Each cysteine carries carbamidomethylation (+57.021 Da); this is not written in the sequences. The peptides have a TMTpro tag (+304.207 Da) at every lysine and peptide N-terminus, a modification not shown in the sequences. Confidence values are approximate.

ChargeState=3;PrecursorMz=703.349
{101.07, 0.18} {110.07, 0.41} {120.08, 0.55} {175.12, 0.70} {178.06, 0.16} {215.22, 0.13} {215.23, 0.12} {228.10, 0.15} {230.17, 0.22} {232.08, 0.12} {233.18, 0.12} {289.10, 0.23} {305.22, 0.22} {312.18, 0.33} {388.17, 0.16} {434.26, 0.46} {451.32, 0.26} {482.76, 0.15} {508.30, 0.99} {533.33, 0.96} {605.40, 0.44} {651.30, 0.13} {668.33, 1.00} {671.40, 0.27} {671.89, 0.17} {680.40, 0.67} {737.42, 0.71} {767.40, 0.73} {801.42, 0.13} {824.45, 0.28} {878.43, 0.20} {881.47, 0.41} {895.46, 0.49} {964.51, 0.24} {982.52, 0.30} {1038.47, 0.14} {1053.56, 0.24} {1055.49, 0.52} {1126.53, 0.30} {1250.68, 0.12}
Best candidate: EVFGSGTACQVCPVHR
Certainty: very high, 99%
Elemental formula: C83[13C]7H143N25[15N]2O27S2
Monoisotopic mass: 2107.0264 Da
Backbone bonds with an ion: 14 of 15
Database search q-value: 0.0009
From protein: Branched-chain-amino-acid aminotransferase, mitochondrial (BCAT2, O15382)
Measured neutral mass: 2107.025 Da
Stretches of unproven order: P13-V14
Peaks accounted for: 101.07 (imm(Q)), 110.07 (imm(H)), 120.08 (imm(F)), 175.12 (y1), 232.08 (internal AC), 289.10 (internal CQ), 305.22 (tag ion), 312.18 (y2), 388.17 (internal CQV), 434.26 (b1), 508.30 (y4), 533.33 (b2), 651.30 (y5-17), 668.33 (y5), 680.40 (b3), 737.42 (b4), 767.40 (y6), 824.45 (b5), 878.43 (y7-17), 881.47 (b6), 895.46 (y7), 964.51 (b7-18), 982.52 (b7), 1038.47 (y8-17), 1053.56 (b8), 1055.49 (y8), 1126.53 (y9)

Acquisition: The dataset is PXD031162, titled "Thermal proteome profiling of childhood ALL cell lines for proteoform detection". The sample was sourced from Homo sapiens. Thermal proteome profiling of 20 childhood B cell precursor acute lymphoblastic leukemia cell lines was used to detect functional proteoform groups from peptide melting curves and to link proteoform thermal stability to drug sensitivity. Each TMTpro 16-plex set combines eight heating temperatures (41–63 °C) of two cell lines and was deeply fractionated by HiRIEF before LC-MS/MS. Enzymatic digestion was performed using trypsin. The instrument was Q Exactive HF, and the fragmentation method was HCD.